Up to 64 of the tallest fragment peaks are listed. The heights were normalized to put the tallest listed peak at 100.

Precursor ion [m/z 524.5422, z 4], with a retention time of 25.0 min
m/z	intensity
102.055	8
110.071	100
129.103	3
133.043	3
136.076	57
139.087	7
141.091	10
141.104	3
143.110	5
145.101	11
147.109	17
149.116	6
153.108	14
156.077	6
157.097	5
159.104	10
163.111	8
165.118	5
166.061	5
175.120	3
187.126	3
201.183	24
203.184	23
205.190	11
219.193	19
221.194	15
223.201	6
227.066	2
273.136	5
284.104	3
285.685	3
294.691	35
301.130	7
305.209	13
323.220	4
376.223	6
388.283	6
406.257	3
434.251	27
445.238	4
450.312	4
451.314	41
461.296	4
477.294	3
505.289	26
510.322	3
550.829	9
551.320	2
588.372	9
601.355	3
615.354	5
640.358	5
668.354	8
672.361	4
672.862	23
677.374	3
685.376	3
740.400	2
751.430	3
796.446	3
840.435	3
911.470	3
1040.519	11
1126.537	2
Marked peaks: 451.314 = y1 | 588.372 = y2 | 294.691 = y2(2+) | 751.430 = y3 | 376.223 = y3(2+) | 434.251 = b1 | 505.289 = b2 | 668.354 = b3 | 550.829 = b4(2+) | 615.354 = b5(2+) | 672.862 = b6(2+) | 406.257 = a1 | 477.294 = a2 | 640.358 = a3 | 301.130 = int(YH) | 677.374 = int(K(itraq8)ED) | 796.446 = int(AYK(itraq8)E) | 840.435 = int(YK(itraq8)ED) | 102.055 = imm(E) | 110.071 = imm(H) | 136.076 = imm(Y) | 305.209 = cleaved tag
Putative IDs:
* (itraq8)-EAYK(itraq8)EDYHK(itraq8): 99%
Chemical formula: C74[13C]21H147N22[15N]3O27; Matched intensity: 58%; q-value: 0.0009; Neutral mass: 2094.140 Da

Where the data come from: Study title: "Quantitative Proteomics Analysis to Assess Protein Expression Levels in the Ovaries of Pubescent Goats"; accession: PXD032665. Sample source (organism): Capra hircus. The sample: strain: Anhui white goat; material: ovary; itraq mix: prepubertal and pubertal ovaries. Peptides were produced with trypsin as the protease. Instrument | Q Exactive HF.